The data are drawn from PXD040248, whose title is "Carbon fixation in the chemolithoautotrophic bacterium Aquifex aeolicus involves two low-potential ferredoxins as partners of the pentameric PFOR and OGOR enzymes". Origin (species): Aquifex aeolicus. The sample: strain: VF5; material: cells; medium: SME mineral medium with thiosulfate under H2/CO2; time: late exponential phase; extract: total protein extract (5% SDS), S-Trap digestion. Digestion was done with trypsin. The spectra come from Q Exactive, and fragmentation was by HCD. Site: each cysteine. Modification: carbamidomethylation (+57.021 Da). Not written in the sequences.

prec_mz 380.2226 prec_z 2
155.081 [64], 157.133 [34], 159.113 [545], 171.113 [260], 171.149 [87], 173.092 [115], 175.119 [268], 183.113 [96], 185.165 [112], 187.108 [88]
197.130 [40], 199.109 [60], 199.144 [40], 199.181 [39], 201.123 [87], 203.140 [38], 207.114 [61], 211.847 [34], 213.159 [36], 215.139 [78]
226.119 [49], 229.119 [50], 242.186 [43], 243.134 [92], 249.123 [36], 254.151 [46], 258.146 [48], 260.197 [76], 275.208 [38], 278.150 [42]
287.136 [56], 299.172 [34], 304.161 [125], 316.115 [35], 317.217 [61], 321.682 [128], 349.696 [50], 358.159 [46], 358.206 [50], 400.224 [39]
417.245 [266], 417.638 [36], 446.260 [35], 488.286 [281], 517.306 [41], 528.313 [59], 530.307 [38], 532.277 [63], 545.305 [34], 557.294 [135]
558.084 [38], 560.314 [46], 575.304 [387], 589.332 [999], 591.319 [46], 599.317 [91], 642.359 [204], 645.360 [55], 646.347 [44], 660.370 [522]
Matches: {"VATAIER": "99%"}
Chemical formula: C32H58N10O11 | Monoisotopic mass: 758.4287 Da | Precursor error: +2.6 ppm | Share of listed intensity explained: 53% | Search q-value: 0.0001 | Source protein: Cation efflux system (AcrB/AcrD/AcrF family) (acrD3, O66770) | Species: Aquifex aeolicus | Measured neutral mass: 758.431 Da
Explained peaks:
589.332	y5
660.370	y6
488.286	y4
175.119	y1
417.245	y3
171.113	b2
642.359	y6-H2O
321.682	y6-H2O 2+
304.161	y2
173.092	int. AT
243.134	int. IE
215.139	int. IE-CO
155.081	int. AT-H2O
287.136	y2-NH3
254.151	b3-H2O
400.224	y3-NH3